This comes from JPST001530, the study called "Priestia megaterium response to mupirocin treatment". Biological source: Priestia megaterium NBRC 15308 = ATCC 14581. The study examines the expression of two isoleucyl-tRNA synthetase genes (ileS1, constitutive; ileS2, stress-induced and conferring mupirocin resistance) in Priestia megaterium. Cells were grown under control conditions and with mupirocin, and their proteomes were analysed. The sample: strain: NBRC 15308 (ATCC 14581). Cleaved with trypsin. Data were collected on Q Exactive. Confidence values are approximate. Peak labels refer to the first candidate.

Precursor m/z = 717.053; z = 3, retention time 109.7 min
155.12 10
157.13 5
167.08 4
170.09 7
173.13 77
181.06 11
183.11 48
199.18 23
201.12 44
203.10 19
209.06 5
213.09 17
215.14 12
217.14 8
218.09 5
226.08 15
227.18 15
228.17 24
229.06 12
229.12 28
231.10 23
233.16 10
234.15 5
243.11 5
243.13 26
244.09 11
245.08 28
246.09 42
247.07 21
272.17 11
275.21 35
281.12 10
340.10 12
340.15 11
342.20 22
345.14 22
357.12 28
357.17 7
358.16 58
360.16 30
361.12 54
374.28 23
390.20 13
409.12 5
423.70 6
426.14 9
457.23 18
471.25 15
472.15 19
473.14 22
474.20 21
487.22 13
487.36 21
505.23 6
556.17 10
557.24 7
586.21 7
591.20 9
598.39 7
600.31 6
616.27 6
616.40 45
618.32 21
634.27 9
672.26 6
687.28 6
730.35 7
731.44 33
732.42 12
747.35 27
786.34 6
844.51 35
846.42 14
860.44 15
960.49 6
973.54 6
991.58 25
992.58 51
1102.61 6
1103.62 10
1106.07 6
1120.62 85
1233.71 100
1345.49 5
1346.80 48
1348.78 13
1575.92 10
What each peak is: y2+ 275.21, y3+ 374.28, y4+ 487.36, y5+ 616.40, y6+ 731.44, y7+ 844.51, y8+ 991.58, y9+ 1120.62, y10+ 1233.71, y11+ 1346.80, b2+ 201.12, y5-H2O+ 598.39, y9-H2O+ 1102.61, b2-H2O+ 183.11, b5-H2O+ 557.24, b6-H2O+ 672.26, b7-NH3+ 786.34, a2+ 173.13, internal-IDE-H2O 340.15, internal-DII 342.20, internal-TEN 345.14, internal-IDE 358.16, internal-MDI 360.16, internal-NMD 361.12, internal-IEF 390.20, internal-DELV 457.23, internal-IDEL 471.25, internal-NMDI 474.20, internal-EFID 505.23
Sequence: VTENMDIIIEFIDELVKK
Reliability: 99%
Molecular formula: C97H161N21O31S | Calculated mass: 2148.1388 Da | Backbone bonds with an ion: 11 of 17 | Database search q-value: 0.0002 | Organism: Priestia megaterium | Observed mass: 2148.137 Da | Order not shown by the fragments: V1-T2, E3-I7